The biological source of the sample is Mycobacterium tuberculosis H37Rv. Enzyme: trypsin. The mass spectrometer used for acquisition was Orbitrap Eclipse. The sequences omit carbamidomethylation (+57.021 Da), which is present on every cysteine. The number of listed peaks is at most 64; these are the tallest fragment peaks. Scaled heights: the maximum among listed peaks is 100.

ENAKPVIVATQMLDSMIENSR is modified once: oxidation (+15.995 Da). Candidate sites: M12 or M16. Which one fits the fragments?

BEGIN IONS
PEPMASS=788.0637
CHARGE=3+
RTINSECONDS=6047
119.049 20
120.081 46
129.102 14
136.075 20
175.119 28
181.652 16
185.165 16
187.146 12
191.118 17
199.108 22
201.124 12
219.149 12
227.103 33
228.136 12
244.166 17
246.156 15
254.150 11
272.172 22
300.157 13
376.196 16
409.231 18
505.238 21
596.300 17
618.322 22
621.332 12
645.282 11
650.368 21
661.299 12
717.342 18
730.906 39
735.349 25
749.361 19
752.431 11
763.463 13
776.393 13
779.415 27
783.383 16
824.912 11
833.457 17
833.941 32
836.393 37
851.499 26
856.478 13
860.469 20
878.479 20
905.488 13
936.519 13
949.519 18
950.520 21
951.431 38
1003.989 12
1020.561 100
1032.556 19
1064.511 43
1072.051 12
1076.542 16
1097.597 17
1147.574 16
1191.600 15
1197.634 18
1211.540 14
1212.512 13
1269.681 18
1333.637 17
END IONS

Compatible with y(6) at 749.361, y(7) at 836.393 and y(9) at 1064.511: M12. Not compatible: M16. The modified residue is M12: ENAKPVIVATQM[Oxidation]LDSMIENSR.

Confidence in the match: very high
Peak annotations:
  1064.511 y(9)
  836.393 y(7)
  175.119 y(1)
  851.499 b(8)
  618.322 y(5)
  505.238 y(4)
  749.361 y(6)
  376.196 y(3)
  1211.540 y(10)
  661.299 y(11)-H2O++
  621.332 b(6)-H2O
  752.431 b(7)